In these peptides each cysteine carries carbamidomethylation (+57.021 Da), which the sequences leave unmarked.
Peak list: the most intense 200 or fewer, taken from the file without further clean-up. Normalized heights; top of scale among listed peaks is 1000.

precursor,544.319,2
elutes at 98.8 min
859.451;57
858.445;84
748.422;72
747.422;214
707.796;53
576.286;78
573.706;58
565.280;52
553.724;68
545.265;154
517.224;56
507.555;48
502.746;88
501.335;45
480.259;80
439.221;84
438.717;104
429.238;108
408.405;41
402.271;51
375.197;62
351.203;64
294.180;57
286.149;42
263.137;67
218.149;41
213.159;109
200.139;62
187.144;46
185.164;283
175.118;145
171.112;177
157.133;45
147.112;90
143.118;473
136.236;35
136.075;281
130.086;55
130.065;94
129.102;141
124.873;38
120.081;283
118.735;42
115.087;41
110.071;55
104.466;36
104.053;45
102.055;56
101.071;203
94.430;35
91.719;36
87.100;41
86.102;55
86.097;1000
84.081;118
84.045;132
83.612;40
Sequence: IVQPGLWFK 99%
PTMs: none
Elemental formula: C55H82N12O11
Calculated mass: 1086.6226 Da
Cleavages seen: 5 of 8
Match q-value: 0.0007
Protein: Catabolic enzyme (BATR1942_20575, A0ABN3ZGY4)
Organism: Bacillus atrophaeus
Precursor neutral mass: 1086.623 Da
Order not fixed by the main ion series: I1-V2, P4-L6
Peaks accounted for:
84.045 → immonium Q-NH3
84.081 → immonium K-NH3
86.097 → immonium L/I
87.100 → immonium L/I+i
101.071 → immonium Q
120.081 → immonium F
129.102 → y1-H2O
130.086 → y1-NH3
147.112 → y1
185.164 → a2
213.159 → b2
294.180 → y2
480.259 → y3
747.422 → y6
748.422 → y6+i
858.445 → y7-NH3
859.451 → y7-NH3+i

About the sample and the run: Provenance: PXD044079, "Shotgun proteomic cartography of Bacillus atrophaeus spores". Sample species: Bacillus atrophaeus ATCC 9372. Sample conditions: strain: ATCC 9372; material: spores; extract: SDS-PAGE single band, trypsin digest. Protease used: trypsin. Tandem mass spectra were obtained on Q Exactive HF.